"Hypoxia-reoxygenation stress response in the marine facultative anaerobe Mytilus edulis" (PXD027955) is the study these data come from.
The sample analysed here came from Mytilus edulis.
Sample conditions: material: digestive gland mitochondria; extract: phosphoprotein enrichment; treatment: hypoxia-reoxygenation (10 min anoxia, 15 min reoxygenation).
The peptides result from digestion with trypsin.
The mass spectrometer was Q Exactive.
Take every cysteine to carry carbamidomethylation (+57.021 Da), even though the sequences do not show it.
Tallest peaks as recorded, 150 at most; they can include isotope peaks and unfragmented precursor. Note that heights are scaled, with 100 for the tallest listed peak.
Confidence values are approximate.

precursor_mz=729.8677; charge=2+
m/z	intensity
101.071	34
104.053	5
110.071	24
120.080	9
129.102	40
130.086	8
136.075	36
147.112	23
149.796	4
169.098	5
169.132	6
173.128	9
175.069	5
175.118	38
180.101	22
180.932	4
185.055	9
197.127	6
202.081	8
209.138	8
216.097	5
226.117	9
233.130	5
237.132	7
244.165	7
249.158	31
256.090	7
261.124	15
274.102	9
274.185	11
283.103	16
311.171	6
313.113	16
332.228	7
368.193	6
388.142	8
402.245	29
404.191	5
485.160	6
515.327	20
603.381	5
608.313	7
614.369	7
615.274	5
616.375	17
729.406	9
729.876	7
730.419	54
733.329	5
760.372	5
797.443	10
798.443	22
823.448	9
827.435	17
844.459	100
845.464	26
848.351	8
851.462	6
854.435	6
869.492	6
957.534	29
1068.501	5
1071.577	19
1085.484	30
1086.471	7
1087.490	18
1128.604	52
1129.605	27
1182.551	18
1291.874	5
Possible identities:
* DSQGNINNTIQVR, probability 0.99
Theoretical neutral mass: 1457.7223 Da
Bonds covered: 9 of 12
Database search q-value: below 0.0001
Protein: 5'-AMP-activated protein kinase subunit beta-1 (MEDL_69227, A0A8S3VSW5)
Location: 134-146
Species: Mytilus edulis
Neutral mass: 1457.721 Da
Peak identities: 175.118 (y1 +R), 274.185 (y2 +V), 402.245 (y3 +Q), 515.327 (y4 +I), 616.375 (y5 +T), 844.459 (y7 +NN), 957.534 (y8 +I), 1071.577 (y9 +N), 1128.604 (y10 +G), 388.142 (b4), 615.274 (b6 +NI), 827.435 (y7-NH3), 185.055 (b2-H2O), 313.113 (b3-H2O), 485.160 (b5-NH3), 175.069 (a2), 101.071 (imm(Q)), 845.464 (y7 iso1), 1129.605 (y10 iso1)